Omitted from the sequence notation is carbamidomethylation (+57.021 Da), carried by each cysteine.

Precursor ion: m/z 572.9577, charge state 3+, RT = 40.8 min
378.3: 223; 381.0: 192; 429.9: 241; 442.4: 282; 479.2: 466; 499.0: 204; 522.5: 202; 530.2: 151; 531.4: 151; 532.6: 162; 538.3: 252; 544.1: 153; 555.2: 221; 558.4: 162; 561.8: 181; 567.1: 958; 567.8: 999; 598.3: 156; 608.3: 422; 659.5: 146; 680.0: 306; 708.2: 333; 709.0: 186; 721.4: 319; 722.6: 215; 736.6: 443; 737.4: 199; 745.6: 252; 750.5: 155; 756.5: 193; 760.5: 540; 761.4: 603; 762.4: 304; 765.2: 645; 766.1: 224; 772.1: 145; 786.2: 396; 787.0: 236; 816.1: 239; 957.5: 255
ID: STDDRGEPVTHYLVK 0.99
Mods: none
Chemical formula: C74H117N21O26
Calculated monoisotopic mass: 1715.8479 Da
Error: +2.0 ppm
Protein match: Chromodomain-helicase-DNA-binding protein 7 (CHD7, Q9P2D1)
Order not shown by the fragments: S1-T2, D3-E7
Fragment matches:
- prec-H2O 3+, 567.1
- y13 2+, 765.2
- b7, 761.4
- y6, 760.5
- y8 2+ or b9 2+, 479.2
- b13 2+, 736.6
- b14 2+, 786.2
- b12 2+, 680.0
- b7 iso1, 762.4
- b9, 957.5
- b8 2+, 429.9
- y4, 522.5
- y6 2+ or b7 2+, 381.0
- b11 2+, 598.3
- b10 2+, 530.2
- y5, 659.5

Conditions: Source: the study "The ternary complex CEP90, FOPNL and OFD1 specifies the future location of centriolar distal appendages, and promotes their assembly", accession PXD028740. The sample was prepared from Homo sapiens. The sample: strain: HEK293 Flp-In T-REx; material: centrosome-nucleus complexes; extract: streptavidin pull-down (BioID). Digest: trypsin. Instrument: Orbitrap Fusion, CID. Fragment tolerance: 0.5 m/z.